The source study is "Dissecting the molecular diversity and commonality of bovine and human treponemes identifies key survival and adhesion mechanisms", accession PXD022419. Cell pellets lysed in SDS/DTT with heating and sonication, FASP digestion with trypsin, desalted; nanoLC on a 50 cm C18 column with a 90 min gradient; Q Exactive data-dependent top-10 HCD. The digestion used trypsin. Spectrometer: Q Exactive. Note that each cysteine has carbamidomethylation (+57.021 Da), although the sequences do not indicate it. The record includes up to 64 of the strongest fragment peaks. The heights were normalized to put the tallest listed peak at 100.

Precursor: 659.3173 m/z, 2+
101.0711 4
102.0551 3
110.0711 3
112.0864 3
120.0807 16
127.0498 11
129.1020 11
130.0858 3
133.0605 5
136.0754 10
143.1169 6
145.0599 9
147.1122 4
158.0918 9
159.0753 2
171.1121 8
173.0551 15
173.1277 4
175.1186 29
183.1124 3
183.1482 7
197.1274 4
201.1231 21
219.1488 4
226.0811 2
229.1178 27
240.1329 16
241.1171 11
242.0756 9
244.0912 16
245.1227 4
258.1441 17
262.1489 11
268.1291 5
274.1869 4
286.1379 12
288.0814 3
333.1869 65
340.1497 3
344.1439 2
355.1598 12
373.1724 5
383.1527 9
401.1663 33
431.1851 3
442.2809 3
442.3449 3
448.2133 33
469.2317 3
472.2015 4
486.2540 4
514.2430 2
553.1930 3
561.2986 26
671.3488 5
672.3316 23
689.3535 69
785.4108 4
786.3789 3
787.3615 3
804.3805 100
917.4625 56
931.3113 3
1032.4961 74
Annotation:
ion	m/z
y1+	175.12
y2+	262.15
y3+	333.19
y4+	448.21
y5+	561.30
y6+	689.35
y7+	804.38
y8+	917.46
y9+	1032.50
b2+	173.06
b3+	286.14
b4+	401.17
b5+	514.24
y1-NH3+	158.09
y2-NH3+	245.12
y4-NH3+	431.19
y6-H2O+	671.35
y6-NH3+	672.33
y7-H2O+	786.38
y7-NH3+	787.36
b3-H2O+	268.13
b4-H2O+	383.15
a2+	145.06
a3+	258.14
a4+	373.17
a5+	486.25
internal-GL-CO	143.12
internal-AS	159.08
internal-GL	171.11
internal-LD-CO	201.12
internal-LD	229.12
internal-DQ	244.09
internal-DLD	344.14
internal-DLDQ	472.20
Imm-Q	101.07
Imm-R-NH3	112.09
Proposed sequence: DGLDLDQIDASR - 99%
PTMs: none
Elemental formula: C53H88N16O23
Theoretical neutral mass: 1316.6208 Da
Error: -0.6 ppm
Intensity explained: 81%
Cleavages seen: 10 of 11
From protein: Flagellar filament outer layer protein FlaA (HMPREF9195_00015, A0AA87NS52)
Measured neutral mass: 1316.620 Da
Residues whose order the peaks leave open: D1-G2